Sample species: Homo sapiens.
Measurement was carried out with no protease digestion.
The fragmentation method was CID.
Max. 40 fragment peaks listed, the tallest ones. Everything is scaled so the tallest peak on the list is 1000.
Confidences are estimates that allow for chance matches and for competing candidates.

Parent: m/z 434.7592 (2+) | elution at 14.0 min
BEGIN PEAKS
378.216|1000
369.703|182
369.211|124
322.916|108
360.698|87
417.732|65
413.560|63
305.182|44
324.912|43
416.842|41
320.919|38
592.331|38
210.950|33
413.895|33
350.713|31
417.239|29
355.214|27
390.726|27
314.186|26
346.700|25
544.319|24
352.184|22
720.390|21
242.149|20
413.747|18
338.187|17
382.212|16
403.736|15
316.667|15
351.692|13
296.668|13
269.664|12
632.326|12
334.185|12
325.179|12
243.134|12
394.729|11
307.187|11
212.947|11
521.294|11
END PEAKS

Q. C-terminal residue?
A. L/I, leucine or isoleucine.

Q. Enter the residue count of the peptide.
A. Residues: 8.

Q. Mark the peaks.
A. y5 = 544.319, y6^2 = 350.713, b5^2 = 269.664, b6^2 = 305.182, b7^2 = 369.211, y2-18 = 242.149, y2-17 = 243.134, y7-17^2 = 390.726, b3-18 = 307.187, b5-17 = 521.294, b6-17 = 592.331, b6-17^2 = 296.668, b7-17 = 720.390, b7-17^2 = 360.698

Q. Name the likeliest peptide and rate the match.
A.
#1 APRRGAQL (prob. 99%)

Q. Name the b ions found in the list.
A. b5, b6 and b7.

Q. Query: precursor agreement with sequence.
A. The calculated m/z comes out at 434.7592, for an error of 0.0 ppm.